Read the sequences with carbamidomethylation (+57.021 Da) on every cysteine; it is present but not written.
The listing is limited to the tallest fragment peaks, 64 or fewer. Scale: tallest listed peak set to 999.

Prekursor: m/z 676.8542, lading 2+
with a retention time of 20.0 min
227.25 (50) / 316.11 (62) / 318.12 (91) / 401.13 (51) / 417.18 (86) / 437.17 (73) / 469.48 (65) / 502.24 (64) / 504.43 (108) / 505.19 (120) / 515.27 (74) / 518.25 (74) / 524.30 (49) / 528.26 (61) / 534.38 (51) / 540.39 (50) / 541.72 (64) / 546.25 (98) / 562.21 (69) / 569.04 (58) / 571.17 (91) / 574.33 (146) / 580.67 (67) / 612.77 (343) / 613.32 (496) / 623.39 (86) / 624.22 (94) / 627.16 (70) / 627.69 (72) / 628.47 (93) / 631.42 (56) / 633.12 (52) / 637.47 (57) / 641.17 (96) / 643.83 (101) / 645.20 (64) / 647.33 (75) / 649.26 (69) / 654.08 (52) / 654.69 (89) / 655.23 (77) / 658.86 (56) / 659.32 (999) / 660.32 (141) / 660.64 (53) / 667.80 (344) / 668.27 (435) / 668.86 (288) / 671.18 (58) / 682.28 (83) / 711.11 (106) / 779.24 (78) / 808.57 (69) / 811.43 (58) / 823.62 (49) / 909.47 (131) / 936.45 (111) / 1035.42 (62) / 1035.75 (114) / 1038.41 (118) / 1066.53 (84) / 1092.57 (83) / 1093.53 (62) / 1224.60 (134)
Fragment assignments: precursor-H2O²⁺ (668.27), y10²⁺ (612.77), y10 (1224.60), y8 (909.47), y9 (1038.41), b7 (936.45), y3 (318.12), y4 (417.18), b9 (1092.57), y6 (682.28), a4 (515.27), b9+i (1093.53), b8 (1035.42), y5-NH3 (528.26), b5 (671.18)
Likeliest peptide: KWEVQHQVGNK
Match confidence: 99%
Competing matches: none
PTMs: none; Molecular formula: C60H93N19O17; Monoisotopic mass: 1351.6997 Da; Error: -4.3 ppm; Share of listed intensity explained: 26%; Protein match: Adenylyl cyclase-associated protein (AB1Y20_016972, A0AB34ICX8); Measured neutral mass: 1351.694 Da

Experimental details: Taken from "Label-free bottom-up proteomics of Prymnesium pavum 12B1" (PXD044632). The sample under study is from Prymnesium parvum. Experimental condition: strain: 12B1; material: lyophilized cell pellet; extract: tryptic peptides (urea/SDS lysate). The digesting enzyme was trypsin. Tandem mass spectra were obtained on Orbitrap Fusion by means of CID fragmentation. Low-resolution MS/MS; allow 0.5 m/z on fragment masses.